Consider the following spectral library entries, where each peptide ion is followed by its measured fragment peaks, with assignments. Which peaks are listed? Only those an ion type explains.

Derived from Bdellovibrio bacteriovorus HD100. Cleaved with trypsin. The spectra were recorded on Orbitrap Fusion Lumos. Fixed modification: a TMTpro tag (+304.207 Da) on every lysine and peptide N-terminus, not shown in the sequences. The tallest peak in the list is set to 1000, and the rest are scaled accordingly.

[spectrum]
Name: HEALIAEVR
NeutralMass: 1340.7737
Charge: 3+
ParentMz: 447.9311
peak_mz	Height	label
110.07	115	H immonium
175.12	160	y1
201.09	87	internal EA
221.64	447	b1^2
257.16	111	y2-17
274.19	485	y2
286.16	1000	b2^2
305.21	143	cleaved tag
314.17	62	internal EAL
321.68	966	b3^2
378.22	121	b4^2
403.23	105	y3
414.28	161	a1
442.27	709	b1
457.24	50	y4-17
474.27	623	y4
543.32	21	a2
570.32	22	y5-17
571.32	213	b2
587.35	638	y5
614.36	31	a3
642.35	305	b3
700.43	341	y6
727.44	32	a4
755.44	93	b4
771.47	226	y7
882.51	23	y8-18
900.51	99	y8
ID confidence: 99%

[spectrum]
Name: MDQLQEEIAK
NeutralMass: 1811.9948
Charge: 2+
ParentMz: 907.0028
peak_mz	Height	label
305.21	328	cleaved tag
408.26	155	a1
436.25	409	b1
451.32	954	y1
522.36	807	y2
551.28	1000	b2
635.44	420	y3
679.34	715	b3
764.49	213	y4
792.42	530	b4
892.49	79	a5
893.53	412	y5
898.00	296	parent-18^2
920.48	383	b5
1004.55	85	y6-17
1021.58	291	y6
1049.52	398	b6
1134.67	151	y7
1150.57	85	a7
1178.57	741	b7
1245.70	113	y8-17
1262.72	125	y8
1263.66	95	a8
1291.65	521	b8
1362.69	461	b9
1377.76	176	y9
ID confidence: 99%